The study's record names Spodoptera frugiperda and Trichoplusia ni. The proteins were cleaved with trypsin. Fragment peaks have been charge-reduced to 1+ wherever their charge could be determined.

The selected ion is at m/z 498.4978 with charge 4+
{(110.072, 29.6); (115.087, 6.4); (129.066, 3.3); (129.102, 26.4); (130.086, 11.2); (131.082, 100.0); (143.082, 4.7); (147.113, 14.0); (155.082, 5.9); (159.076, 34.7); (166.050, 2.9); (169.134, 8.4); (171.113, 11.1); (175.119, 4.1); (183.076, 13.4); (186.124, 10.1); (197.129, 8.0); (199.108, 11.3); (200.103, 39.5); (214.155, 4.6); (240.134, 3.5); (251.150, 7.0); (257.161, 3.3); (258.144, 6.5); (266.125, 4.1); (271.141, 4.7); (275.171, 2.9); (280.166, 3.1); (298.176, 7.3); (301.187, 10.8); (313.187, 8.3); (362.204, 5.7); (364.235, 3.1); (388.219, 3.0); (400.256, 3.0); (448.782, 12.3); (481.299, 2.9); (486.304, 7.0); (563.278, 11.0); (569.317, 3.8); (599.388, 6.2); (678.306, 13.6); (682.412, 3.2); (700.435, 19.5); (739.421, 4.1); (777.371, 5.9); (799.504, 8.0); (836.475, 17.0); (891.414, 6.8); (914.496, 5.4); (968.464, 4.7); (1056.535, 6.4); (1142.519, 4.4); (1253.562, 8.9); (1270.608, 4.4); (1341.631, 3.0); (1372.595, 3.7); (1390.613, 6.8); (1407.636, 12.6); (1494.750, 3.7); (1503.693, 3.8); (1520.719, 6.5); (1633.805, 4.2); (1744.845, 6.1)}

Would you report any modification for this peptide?
No reportable modification.

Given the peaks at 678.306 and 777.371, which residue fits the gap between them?
The difference is 99.065, which corresponds to valine (V), residue mass 99.068.

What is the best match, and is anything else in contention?
1) SAAQILHQNHNVDSNSQK (prob. 99%)

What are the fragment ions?
y1 at 147.113, y2 at 275.171, y3 at 362.204, y5 at 563.278, y6 at 678.306, y7 at 777.371, y8 at 891.414, y10 at 1142.519, y12 at 1407.636, y13 at 1520.719, y14 at 1633.805, b2 at 159.076, y1-H2O at 129.102, y1-NH3 at 130.086, y2-H2O at 257.161, y2-NH3 at 258.144, y12-NH3 at 1390.613, y13-NH3 at 1503.693, y15-NH3 at 1744.845, a2 at 131.082, internal AA-CO at 115.087, internal AA at 143.082, internal AQ at 200.103, internal LH at 251.150, internal HQ at 266.125, internal AAQ at 271.141, internal AQI at 313.187, internal ILH at 364.235, H immonium at 110.072